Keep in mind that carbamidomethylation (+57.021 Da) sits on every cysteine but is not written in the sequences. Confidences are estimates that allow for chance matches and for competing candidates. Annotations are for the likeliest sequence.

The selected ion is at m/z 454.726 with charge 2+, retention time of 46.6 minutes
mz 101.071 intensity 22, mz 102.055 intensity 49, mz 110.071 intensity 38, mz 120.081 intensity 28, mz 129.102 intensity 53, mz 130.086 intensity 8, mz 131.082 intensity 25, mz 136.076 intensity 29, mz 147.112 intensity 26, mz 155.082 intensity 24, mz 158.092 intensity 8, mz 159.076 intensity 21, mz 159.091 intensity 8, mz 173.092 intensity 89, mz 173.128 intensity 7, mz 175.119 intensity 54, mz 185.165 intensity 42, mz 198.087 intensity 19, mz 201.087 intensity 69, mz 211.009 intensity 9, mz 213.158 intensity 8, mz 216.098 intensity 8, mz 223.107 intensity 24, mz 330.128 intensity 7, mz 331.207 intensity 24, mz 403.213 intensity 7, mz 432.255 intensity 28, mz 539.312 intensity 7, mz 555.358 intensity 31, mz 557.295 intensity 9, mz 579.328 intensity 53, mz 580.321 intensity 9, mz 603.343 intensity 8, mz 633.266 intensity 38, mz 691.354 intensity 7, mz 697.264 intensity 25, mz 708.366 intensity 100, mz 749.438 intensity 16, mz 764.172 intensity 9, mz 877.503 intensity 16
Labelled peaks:
y1 175.12
y3 331.21
y4 432.26
y5 579.33
y6 708.37
b2 201.09
b3 330.13
y1-NH3 158.09
a2 173.09
imm E 102.06
imm F 120.08
Best candidate: AEEFTGVR
Match confidence: 99%
Alternatives: none close
Mods: none
Molecular formula: C39H61N11O14
Theoretical neutral mass: 907.4399 Da
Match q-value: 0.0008
Protein: Nucleolar pre-ribosomal-associated protein 1 (Urb1, Q571H0)
Protein positions: 27-34
Species: Mus musculus
Stretches of unproven order: A1-E2, G6-V7
Looks chimeric with: ASGASLQGHPAVLR, 3+, precursor 455.25. Ions: b2 159.08, b3 216.10, y5 555.36, y7 749.44, y8 877.50

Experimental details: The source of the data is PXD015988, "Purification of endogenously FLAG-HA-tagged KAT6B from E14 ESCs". Sample species: Mus musculus. Sample details: strain: E14 embryonic stem cells; material: nuclear extract; genotype: endogenous N-terminal FLAG-HA-tagged Kat6b; treatment: FLAG affinity purification, bait KAT6B; extract: anti-FLAG pull-down eluate, in-gel trypsin digest. Cleaved with trypsin. Which instrument and fragmentation? Orbitrap Fusion Lumos and HCD.